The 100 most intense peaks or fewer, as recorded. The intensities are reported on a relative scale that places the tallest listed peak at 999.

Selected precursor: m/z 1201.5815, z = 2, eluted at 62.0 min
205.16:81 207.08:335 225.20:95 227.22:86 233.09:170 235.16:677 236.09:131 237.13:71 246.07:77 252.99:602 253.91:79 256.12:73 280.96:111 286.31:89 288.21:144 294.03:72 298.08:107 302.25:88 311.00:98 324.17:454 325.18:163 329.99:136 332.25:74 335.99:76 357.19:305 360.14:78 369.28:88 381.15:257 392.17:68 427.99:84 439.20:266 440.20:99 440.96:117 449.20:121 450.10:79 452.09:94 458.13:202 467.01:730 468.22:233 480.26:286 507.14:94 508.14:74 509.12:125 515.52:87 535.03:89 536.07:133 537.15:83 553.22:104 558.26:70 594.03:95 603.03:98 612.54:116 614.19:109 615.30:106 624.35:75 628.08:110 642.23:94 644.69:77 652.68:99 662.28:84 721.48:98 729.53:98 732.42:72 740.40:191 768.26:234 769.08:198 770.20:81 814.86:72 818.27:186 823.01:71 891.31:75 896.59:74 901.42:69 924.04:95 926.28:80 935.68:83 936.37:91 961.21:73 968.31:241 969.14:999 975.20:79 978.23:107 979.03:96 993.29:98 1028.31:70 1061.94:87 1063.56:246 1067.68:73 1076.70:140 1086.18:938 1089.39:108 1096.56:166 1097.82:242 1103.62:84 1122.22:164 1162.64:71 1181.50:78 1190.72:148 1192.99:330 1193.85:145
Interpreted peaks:
* 288.21 = y2
* 1190.72 = y10
* 891.31 = y15++
* 233.09 = b2
* 329.99 = b3
* 467.01 = b4
* 768.26 = b7
* 449.20 = b4-H2O
* 205.16 = a2
* 439.20 = a4
* 1192.99 = parent-H2O++
Ranking:
1. TMPHPGFPTDMQSQMMALLLR (confidence 0.90)
Modifications: none
Error: +2.9 ppm
Intensity explained: 15%
Cleavages seen: 7 of 20
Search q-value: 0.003
Protein: UDP-N-acetylglucosamine 1-carboxyvinyltransferase 1 (murAA, P70965)
Protein positions: 297-317
Protein's organism: Bacillus subtilis
Precursor neutral mass: 2401.148 Da
Order not shown by the fragments: T1-M2, P5-G6, P8-M11, Q12-L19, L20-R21

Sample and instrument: The sample was taken from Bacillus subtilis subsp. subtilis NCIB 3610 = ATCC 6051 = DSM 10. The sample: strain: NCIB 3610; material: pellicle biofilm cells; time: 32 h. Cleavage enzyme: trypsin. Peptide fragmentation: HCD. Fragment tolerance: 0.5 m/z.